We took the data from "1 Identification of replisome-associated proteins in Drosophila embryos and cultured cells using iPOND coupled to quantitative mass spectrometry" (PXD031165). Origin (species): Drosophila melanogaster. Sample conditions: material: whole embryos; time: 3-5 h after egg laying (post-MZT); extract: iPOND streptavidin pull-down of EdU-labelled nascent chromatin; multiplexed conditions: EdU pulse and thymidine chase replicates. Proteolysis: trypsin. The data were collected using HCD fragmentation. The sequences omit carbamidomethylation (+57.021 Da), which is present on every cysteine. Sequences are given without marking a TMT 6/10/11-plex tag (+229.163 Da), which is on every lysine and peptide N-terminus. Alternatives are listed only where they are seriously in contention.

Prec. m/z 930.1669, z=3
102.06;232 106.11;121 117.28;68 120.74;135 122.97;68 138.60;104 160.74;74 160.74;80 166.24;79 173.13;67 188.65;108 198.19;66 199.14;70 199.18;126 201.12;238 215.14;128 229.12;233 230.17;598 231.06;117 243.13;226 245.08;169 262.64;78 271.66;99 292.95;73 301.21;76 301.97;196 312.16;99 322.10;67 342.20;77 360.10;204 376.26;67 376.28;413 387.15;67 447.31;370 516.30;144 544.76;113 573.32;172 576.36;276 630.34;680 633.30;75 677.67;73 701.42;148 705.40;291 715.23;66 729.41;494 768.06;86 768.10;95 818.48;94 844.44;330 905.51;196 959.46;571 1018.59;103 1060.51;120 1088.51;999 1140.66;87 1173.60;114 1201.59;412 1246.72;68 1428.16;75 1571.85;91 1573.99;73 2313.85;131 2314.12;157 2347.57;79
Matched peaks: {"y1": 376.28, "y2": 447.31, "y3": 576.36, "y4": 705.40, "y5": 818.48, "y6": 905.51, "y7": 1018.59, "y9": 1246.72, "b1": 301.21, "b4": 516.30, "b5": 573.32, "b6": 630.34, "b7": 729.41, "b8": 844.44, "b9": 959.46, "b10": 1088.51, "b11": 1201.59, "a7": 701.42, "a10": 1060.51, "a11": 1173.60, "LS-CO internal": 173.13, "VV internal": 199.14, "LS internal": 201.12, "EI-CO internal": 215.14, "EV internal": 229.12, "DD internal": 231.06, "EI internal": 243.13, "DE internal": 245.08, "IEV internal": 342.20, "DDE internal": 360.10, "GVDD internal": 387.15, "imm E": 102.06, "whole tag": 230.17}
Putative peptide: ATGGGGVDDEIIEVVELSLEEAK - 99%
Mods: only the fixed ones | Elemental formula: C115[13C]8H204N26[15N]2O44 | Error: -0.2 ppm | Share of listed intensity explained: 74% | Bonds covered: 17 of 22 | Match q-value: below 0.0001 | Neutral mass: 2787.479 Da